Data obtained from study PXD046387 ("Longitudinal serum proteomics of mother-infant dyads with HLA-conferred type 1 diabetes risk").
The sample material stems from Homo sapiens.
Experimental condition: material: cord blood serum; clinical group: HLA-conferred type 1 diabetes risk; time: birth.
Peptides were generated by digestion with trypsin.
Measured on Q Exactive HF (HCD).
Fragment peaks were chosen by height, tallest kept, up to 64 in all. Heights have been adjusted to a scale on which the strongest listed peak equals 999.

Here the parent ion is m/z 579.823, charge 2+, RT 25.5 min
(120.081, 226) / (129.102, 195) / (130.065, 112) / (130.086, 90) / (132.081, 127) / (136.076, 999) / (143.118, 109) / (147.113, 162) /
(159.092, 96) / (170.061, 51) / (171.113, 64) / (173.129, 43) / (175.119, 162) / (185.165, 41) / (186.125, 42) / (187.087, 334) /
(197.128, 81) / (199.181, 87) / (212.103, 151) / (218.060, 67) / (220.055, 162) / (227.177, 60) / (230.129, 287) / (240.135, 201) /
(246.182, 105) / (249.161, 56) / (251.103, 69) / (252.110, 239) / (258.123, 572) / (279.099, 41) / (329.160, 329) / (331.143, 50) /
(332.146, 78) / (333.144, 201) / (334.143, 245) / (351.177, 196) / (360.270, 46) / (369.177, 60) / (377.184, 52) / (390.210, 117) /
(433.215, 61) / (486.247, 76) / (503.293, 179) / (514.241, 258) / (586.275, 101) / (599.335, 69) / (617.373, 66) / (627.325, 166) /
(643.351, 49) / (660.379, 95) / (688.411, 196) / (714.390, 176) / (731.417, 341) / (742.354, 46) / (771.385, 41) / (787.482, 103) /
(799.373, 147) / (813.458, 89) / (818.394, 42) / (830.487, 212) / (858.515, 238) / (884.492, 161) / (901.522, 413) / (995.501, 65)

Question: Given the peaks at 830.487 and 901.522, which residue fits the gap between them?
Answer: A residue mass of 71.037, that of alanine (A), matches the observed gap of 71.035.

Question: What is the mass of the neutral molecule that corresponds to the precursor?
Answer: Multiplying (m/z − 1.00728) by 2 gives a neutral mass of 1157.631 Da.

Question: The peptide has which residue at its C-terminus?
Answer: Arginine (R).

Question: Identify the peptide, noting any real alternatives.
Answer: AWAVAR[Deamidated]LSQR (probable)

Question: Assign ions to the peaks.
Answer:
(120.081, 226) ? / (129.102, 195) ? / (130.065, 112) ? / (130.086, 90) ? / (132.081, 127) ? / (136.076, 999) ? / (143.118, 109) ? / (147.113, 162) ? /
(159.092, 96) imm(W) / (170.061, 51) ? / (171.113, 64) ? / (173.129, 43) ? / (175.119, 162) y1 / (185.165, 41) ? / (186.125, 42) ? / (187.087, 334) ? /
(197.128, 81) ? / (199.181, 87) ? / (212.103, 151) ? / (218.060, 67) ? / (220.055, 162) ? / (227.177, 60) ? / (230.129, 287) a2 / (240.135, 201) ? /
(246.182, 105) ? / (249.161, 56) ? / (251.103, 69) ? / (252.110, 239) ? / (258.123, 572) b2 / (279.099, 41) ? / (329.160, 329) b3 / (331.143, 50) ? /
(332.146, 78) ? / (333.144, 201) ? / (334.143, 245) ? / (351.177, 196) ? / (360.270, 46) ? / (369.177, 60) ? / (377.184, 52) ? / (390.210, 117) y3 /
(433.215, 61) ? / (486.247, 76) ? / (503.293, 179) y4 / (514.241, 258) ? / (586.275, 101) ? / (599.335, 69) ? / (617.373, 66) ? / (627.325, 166) ? /
(643.351, 49) y5-NH3 / (660.379, 95) y5 / (688.411, 196) ? / (714.390, 176) y6-NH3 / (731.417, 341) y6 / (742.354, 46) ? / (771.385, 41) ? / (787.482, 103) ? /
(799.373, 147) ? / (813.458, 89) y7-NH3 / (818.394, 42) ? / (830.487, 212) y7 / (858.515, 238) ? / (884.492, 161) y8-NH3 / (901.522, 413) y8 / (995.501, 65) ?

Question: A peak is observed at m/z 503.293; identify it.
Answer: The ion y4 accounts for m/z 503.293: the last 4 residues (LSQR), charge 1+.